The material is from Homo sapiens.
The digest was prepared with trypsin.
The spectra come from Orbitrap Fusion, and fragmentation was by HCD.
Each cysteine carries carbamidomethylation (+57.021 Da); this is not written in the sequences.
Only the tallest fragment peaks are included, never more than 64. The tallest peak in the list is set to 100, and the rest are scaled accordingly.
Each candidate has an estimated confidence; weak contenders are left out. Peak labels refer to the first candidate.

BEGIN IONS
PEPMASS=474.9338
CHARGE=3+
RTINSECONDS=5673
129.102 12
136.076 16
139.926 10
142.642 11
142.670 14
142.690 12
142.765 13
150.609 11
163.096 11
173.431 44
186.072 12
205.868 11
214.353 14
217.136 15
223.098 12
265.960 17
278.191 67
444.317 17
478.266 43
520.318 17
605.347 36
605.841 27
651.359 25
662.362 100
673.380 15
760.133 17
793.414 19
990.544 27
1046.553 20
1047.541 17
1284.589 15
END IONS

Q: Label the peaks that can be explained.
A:
  217.136 b4++
  278.191 y2
  520.318 y4
  605.347 y10++
  651.359 y5
  662.362 y11++
  990.544 y8

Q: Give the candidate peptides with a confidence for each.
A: VNGR[+6.0201]PLEMIEPR[+6.0201], 0.99